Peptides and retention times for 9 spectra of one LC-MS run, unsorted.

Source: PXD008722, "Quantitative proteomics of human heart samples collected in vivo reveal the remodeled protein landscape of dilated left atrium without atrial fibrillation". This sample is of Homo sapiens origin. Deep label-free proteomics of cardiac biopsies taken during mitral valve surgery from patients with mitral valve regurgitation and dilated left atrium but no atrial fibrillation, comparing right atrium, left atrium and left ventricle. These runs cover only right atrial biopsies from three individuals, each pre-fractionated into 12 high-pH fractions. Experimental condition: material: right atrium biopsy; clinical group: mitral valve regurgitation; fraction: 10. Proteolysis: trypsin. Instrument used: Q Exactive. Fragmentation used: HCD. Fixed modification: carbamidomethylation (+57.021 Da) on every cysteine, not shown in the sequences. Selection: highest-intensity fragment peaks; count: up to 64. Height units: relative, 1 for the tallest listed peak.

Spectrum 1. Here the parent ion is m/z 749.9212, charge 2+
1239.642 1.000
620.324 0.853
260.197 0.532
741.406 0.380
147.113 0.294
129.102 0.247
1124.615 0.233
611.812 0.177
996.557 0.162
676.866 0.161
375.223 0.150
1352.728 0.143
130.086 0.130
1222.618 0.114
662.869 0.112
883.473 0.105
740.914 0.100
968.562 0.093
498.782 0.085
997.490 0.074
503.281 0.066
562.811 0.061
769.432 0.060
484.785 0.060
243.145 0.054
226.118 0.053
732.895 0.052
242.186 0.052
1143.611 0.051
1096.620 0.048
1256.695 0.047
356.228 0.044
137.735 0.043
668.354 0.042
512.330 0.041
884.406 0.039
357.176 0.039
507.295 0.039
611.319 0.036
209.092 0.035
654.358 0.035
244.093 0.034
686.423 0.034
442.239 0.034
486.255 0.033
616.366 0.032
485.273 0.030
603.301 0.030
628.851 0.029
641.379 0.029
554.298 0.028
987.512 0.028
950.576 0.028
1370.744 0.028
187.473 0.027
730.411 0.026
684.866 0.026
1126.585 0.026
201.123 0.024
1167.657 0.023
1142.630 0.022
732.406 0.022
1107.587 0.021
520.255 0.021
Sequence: NKIREQNLQDIK (near certain, 99%)
Peak identities: 1239.642 (b10), 620.324 (b10++), 260.197 (y2), 741.406 (prec-NH3++), 147.113 (y1), 129.102 (y1-H2O), 1124.615 (b9), 611.812 (b10-NH3++), 996.557 (b8), 676.866 (b11++), 375.223 (y3), 1352.728 (b11), 130.086 (y1-NH3), 1222.618 (b10-NH3), 883.473 (b7), 740.914 (prec-H2O++), 968.562 (a8), 498.782 (b8++), 503.281 (y4), 562.811 (b9++), 769.432 (b6), 243.145 (b2), 226.118 (b2-NH3), 242.186 (y2-H2O), 1143.611 (y9), 1096.620 (a9), 1256.695 (y10), 356.228 (b3), 668.354 (b11-NH3++), 512.330 (b4), 357.176 (internal LQD), 611.319 (b10-H2O++), 244.093 (internal QD), 442.239 (b7++), 486.255 (y4-NH3), 616.366 (y5), 485.273 (y4-H2O), 628.851 (y10++), 554.298 (b9-NH3++), 987.512 (y8), 730.411 (y6), 1126.585 (y9-NH3), 1107.587 (b9-NH3)
RT (min): 14.0

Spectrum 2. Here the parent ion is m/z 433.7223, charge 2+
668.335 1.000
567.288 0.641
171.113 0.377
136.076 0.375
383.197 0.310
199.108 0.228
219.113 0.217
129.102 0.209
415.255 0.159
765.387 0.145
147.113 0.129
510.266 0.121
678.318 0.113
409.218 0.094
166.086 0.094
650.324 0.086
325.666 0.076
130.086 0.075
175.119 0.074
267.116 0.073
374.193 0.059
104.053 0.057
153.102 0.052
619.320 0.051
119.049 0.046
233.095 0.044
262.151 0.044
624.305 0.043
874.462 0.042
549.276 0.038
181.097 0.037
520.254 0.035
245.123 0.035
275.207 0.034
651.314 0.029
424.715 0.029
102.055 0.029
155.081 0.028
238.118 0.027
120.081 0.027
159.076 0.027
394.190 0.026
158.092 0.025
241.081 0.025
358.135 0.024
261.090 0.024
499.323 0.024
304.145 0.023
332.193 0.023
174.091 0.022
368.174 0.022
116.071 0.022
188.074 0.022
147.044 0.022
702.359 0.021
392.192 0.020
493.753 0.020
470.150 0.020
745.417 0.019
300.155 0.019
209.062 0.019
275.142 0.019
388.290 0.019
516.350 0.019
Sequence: TPTGTFSR (near certain, 99%)
Peak identities: 668.335 (y6), 567.288 (y5), 171.113 (a2), 383.197 (y7++), 199.108 (b2), 765.387 (y7), 510.266 (y4), 409.218 (y3), 650.324 (y6-H2O), 325.666 (y6-H2O++), 175.119 (y1), 374.193 (y7-H2O++), 262.151 (y2), 549.276 (y5-H2O), 181.097 (b2-H2O), 245.123 (y2-NH3), 651.314 (y6-NH3), 424.715 (prec-H2O++), 120.081 (immonium F), 159.076 (internal TG), 158.092 (y1-NH3), 392.192 (y3-NH3), 300.155 (b3), 275.142 (y5-H2O++)
RT (min): 12.8

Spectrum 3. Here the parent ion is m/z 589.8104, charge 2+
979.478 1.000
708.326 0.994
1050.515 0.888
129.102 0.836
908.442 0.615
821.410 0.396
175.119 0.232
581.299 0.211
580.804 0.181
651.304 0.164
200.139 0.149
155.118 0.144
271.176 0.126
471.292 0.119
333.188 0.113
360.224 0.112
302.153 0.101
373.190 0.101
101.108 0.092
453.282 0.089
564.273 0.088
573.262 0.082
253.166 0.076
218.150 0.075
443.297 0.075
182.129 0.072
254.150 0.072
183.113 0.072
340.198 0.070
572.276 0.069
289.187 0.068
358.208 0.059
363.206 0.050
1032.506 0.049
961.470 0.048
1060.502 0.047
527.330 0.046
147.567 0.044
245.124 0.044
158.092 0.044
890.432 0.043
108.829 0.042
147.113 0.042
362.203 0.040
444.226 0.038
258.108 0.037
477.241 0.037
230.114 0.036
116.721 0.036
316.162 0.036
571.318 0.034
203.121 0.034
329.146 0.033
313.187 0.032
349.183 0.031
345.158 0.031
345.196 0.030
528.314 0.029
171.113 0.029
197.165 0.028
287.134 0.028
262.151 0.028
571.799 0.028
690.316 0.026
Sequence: KAASLGSSQSSR (near certain, 99%)
Peak identities: 979.478 (y10), 708.326 (y7), 1050.515 (y11), 908.442 (y9), 821.410 (y8), 175.119 (y1), 581.299 (prec-NH3++), 580.804 (prec-H2O++), 651.304 (y6), 200.139 (b2), 271.176 (b3), 471.292 (b5), 101.108 (a1), 453.282 (b5-H2O), 564.273 (y5), 253.166 (b3-H2O), 443.297 (a5), 182.129 (b2-H2O), 254.150 (b3-NH3), 183.113 (b2-NH3), 340.198 (b4-H2O), 358.208 (b4), 1032.506 (y11-H2O), 961.470 (y10-H2O), 245.124 (y2-NH3), 158.092 (y1-NH3), 890.432 (y9-H2O), 477.241 (y4), 230.114 (internal AAS), 349.183 (y3), 528.314 (b6), 171.113 (internal LG), 262.151 (y2), 690.316 (y7-H2O)
RT (min): 5.7

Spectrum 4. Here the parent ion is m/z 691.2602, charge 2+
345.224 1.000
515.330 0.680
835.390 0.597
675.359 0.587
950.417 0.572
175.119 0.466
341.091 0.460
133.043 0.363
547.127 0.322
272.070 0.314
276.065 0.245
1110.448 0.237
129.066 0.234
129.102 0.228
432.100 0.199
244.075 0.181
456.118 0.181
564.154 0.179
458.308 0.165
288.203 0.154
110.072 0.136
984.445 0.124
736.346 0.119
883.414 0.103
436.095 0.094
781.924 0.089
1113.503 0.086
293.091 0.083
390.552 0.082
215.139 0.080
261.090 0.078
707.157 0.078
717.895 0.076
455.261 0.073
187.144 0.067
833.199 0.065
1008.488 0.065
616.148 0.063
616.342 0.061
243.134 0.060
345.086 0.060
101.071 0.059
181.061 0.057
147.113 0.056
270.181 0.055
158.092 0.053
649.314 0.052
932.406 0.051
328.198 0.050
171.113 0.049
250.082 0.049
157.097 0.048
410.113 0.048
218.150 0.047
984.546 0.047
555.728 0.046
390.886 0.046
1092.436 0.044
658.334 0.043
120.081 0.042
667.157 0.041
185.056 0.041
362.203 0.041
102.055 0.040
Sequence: [Gln->pyro-Glu]-QCCDCCGLGLR (near certain, 99%)
Peak identities: 345.224 (y3), 515.330 (y5), 835.390 (y7), 675.359 (y6), 950.417 (y8), 175.119 (y1), 133.043 (immonium C(cam)), 547.127 (b4), 272.070 (b2), 276.065 (internal CD), 1110.448 (y9), 432.100 (b3), 244.075 (a2), 458.308 (y4), 288.203 (y2), 436.095 (internal CCD), 707.157 (b5), 101.071 (immonium Q), 158.092 (y1-NH3), 932.406 (y8-H2O), 328.198 (y3-NH3), 171.113 (internal GL), 555.728 (y9++), 1092.436 (y9-H2O), 658.334 (y6-NH3)
RT (min): 34.2

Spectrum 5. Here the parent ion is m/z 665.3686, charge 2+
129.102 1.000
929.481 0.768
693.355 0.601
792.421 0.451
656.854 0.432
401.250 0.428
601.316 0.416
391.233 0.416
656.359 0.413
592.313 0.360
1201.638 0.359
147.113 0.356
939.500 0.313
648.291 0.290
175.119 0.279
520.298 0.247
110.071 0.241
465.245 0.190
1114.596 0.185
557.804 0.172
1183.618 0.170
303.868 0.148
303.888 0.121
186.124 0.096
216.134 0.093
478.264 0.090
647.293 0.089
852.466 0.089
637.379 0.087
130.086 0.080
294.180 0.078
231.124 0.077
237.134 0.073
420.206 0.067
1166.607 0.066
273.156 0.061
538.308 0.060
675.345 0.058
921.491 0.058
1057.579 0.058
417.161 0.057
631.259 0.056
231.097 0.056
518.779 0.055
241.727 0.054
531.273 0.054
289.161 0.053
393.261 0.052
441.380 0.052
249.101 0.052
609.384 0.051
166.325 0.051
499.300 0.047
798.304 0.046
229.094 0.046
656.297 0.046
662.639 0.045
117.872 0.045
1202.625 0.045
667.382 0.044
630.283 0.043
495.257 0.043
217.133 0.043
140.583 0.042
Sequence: KSGKHVTNSPFK (near certain, 99%)
Peak identities: 129.102 (y1-H2O), 929.481 (y8), 693.355 (y6), 792.421 (y7), 656.854 (prec-NH3++), 401.250 (b4), 601.316 (y11++), 391.233 (y3), 656.359 (prec-H2O++), 592.313 (y5), 1201.638 (y11), 147.113 (y1), 939.500 (b9), 520.298 (b5-H2O), 110.071 (immonium H), 465.245 (y8++), 1114.596 (y10), 557.804 (y10++), 1183.618 (b11), 186.124 (internal GK), 216.134 (b2), 478.264 (y4), 852.466 (b8), 637.379 (b6), 130.086 (y1-NH3), 294.180 (y2), 237.134 (internal HV), 273.156 (b3), 538.308 (b5), 675.345 (y6-H2O), 921.491 (b9-H2O), 1057.579 (y9), 518.779 (b10++), 609.384 (a6)
RT (min): 6.1

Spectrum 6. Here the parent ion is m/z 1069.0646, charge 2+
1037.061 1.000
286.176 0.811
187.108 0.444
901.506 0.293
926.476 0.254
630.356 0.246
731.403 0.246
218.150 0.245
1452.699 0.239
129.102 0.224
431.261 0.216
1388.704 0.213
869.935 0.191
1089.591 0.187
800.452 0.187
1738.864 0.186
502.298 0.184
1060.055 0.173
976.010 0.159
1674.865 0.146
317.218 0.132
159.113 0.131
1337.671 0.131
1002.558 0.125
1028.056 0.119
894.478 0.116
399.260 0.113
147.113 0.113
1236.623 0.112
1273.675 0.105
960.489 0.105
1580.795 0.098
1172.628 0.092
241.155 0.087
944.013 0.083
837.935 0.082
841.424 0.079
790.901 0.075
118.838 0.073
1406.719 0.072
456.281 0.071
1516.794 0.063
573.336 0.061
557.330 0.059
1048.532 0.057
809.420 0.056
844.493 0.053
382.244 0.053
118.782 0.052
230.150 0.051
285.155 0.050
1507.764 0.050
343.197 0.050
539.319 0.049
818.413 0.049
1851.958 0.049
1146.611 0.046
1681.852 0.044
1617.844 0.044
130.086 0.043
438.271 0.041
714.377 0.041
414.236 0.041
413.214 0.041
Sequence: SVVIGTKDTM[Oxidation]STGLTGAANVAK (near certain, 99%)
Peak identities: 1037.061 (prec-CH4SO++), 286.176 (b3), 187.108 (b2), 901.506 (b9), 926.476 (y19++), 630.356 (y7), 731.403 (y8), 218.150 (y2), 1452.699 (y15), 129.102 (y1-H2O), 431.261 (y4), 1388.704 (b14-H2O), 869.935 (y18++), 1089.591 (y12), 800.452 (b8), 1738.864 (y18), 502.298 (y5), 1060.055 (prec-H2O++), 976.010 (y20++), 1674.865 (y18-CH4SO), 317.218 (y3), 159.113 (a2), 1337.671 (y14), 1002.558 (y11), 894.478 (y19-CH4SO++), 399.260 (b4), 147.113 (y1), 1236.623 (b12), 1273.675 (y14-CH4SO), 960.489 (b20++), 1580.795 (y16), 1172.628 (y13-CH4SO), 944.013 (y20-CH4SO++), 837.935 (y18-CH4SO++), 841.424 (y17++), 790.901 (y16++), 1406.719 (b14), 456.281 (b5), 1516.794 (y16-CH4SO), 573.336 (y6), 557.330 (b6), 1048.532 (b10), 809.420 (y17-CH4SO++), 844.493 (y9), 230.150 (internal TK), 285.155 (internal ANV), 1507.764 (b15), 343.197 (internal LTGA), 539.319 (b6-H2O), 818.413 (b17++), 1851.958 (y19), 1681.852 (y17), 1617.844 (y17-CH4SO), 130.086 (y1-NH3), 438.271 (b5-H2O), 714.377 (y8-NH3), 414.236 (y4-NH3)
RT (min): 31.2

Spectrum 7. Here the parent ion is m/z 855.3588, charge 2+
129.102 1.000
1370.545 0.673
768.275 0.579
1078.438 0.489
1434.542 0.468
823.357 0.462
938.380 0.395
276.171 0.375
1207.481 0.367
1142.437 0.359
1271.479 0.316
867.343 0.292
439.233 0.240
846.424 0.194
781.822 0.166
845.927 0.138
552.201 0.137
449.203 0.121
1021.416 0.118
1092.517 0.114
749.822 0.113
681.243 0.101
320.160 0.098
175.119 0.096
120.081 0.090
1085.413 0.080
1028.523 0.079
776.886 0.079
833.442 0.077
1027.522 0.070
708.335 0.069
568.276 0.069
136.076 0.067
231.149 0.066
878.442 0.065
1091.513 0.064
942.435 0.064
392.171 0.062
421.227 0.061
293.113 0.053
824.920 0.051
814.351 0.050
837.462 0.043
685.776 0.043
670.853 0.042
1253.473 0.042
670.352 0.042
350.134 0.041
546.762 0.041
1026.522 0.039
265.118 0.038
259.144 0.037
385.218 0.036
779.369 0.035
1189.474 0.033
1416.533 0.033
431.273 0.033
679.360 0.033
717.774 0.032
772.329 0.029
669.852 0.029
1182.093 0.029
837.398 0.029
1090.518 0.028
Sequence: FKYEGM[Oxidation]AVSECGCR (near certain, 99%)
Peak identities: 1370.545 (y12-CH4SO), 768.275 (y6), 1078.438 (y10-CH4SO), 1434.542 (y12), 823.357 (prec-CH4SO++), 938.380 (y8), 276.171 (b2), 1207.481 (y11-CH4SO), 1142.437 (y10), 1271.479 (y11), 867.343 (y7), 439.233 (b3), 781.822 (y13++), 552.201 (y4), 1021.416 (y9-CH4SO), 749.822 (y13-CH4SO++), 681.243 (y5), 175.119 (y1), 120.081 (immonium F), 1085.413 (y9), 708.335 (b6-CH4SO), 568.276 (b4), 136.076 (immonium Y), 878.442 (b8-CH4SO), 942.435 (b8), 392.171 (y3), 421.227 (b3-H2O), 293.113 (internal YE), 685.776 (y12-CH4SO++), 1253.473 (y11-H2O), 350.134 (internal YEG), 265.118 (internal YE-CO), 259.144 (b2-NH3), 779.369 (b7-CH4SO), 1416.533 (y12-H2O), 717.774 (y12++), 772.329 (b6)
RT (min): 20.3

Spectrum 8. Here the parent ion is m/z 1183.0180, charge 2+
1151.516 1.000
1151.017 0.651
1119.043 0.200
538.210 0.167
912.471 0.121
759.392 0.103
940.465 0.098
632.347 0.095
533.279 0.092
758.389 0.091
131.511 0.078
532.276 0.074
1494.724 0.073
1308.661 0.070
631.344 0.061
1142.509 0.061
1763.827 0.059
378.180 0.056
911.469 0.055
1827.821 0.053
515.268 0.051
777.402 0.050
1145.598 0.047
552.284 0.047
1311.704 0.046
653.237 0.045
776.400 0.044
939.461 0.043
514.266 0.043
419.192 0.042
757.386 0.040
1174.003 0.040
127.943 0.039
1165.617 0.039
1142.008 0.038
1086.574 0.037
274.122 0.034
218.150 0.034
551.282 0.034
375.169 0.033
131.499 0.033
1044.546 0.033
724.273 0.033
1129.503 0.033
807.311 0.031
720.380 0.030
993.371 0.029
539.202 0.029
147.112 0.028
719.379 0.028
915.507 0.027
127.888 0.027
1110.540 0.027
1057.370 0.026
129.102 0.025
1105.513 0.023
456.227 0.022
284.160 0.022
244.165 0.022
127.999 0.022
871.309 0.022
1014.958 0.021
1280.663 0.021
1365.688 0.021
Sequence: LCTVATLRETYGEM[Oxidation]ADCCAK (near certain, 99%)
Peak identities: 1151.516 (prec-CH4SO++ 13C), 1151.017 (prec-CH4SO++), 538.210 (y4), 1494.724 (b13), 1308.661 (b11), 1763.827 (b16-CH4SO), 378.180 (y3), 1827.821 (b16), 1145.598 (b10), 653.237 (y5), 1174.003 (prec-H2O++), 274.122 (b2), 218.150 (y2), 375.169 (b3), 1044.546 (b9), 724.273 (y6), 807.311 (y7-CH4SO), 993.371 (y9-CH4SO), 147.112 (y1), 915.507 (b8), 1057.370 (y9), 129.102 (y1-H2O), 456.227 (b4-H2O), 871.309 (y7), 1280.663 (a11), 1365.688 (b12)
RT (min): 37.0

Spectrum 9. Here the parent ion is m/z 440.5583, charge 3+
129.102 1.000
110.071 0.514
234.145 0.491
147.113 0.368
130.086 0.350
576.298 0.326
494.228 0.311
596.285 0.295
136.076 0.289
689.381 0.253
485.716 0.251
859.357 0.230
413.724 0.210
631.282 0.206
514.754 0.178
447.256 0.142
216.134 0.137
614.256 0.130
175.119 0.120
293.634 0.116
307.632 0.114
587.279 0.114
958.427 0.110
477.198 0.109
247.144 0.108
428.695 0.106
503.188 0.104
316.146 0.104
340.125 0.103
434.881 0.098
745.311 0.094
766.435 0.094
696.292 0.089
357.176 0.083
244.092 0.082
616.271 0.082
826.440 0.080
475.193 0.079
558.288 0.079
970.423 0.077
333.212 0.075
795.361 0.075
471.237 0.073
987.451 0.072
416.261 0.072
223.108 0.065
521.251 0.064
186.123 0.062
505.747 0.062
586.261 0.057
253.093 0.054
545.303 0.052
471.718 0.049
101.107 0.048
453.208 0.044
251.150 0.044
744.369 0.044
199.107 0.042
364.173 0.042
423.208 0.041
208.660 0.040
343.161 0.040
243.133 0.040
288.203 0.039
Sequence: KYSDHLENVSK (near certain, 99%)
Peak identities: 129.102 (y1-H2O), 110.071 (immonium H), 234.145 (y2), 147.113 (y1), 130.086 (y1-NH3), 576.298 (y5), 494.228 (b4), 596.285 (y10++), 136.076 (immonium Y), 689.381 (y6), 485.716 (b8-NH3++), 413.724 (y7++), 631.282 (b5), 514.754 (y9++), 447.256 (y4), 216.134 (y2-H2O), 614.256 (b5-NH3), 307.632 (b5-NH3++), 587.279 (b10++), 477.198 (b4-NH3), 428.695 (b7-NH3++), 503.188 (internal YSDH), 316.146 (b5++), 340.125 (internal SDH), 434.881 (prec-NH3+++), 357.176 (internal LEN), 244.092 (internal EN), 826.440 (y7), 558.288 (y5-H2O), 970.423 (b8-NH3), 333.212 (y3), 471.237 (y8++), 987.451 (b8), 505.747 (y9-H2O++), 253.093 (internal DH), 101.107 (a1), 453.208 (internal SDHL), 251.150 (internal HL), 744.369 (b6), 364.173 (b6-NH3++), 343.161 (internal ENV), 243.133 (internal LE)
RT (min): 11.9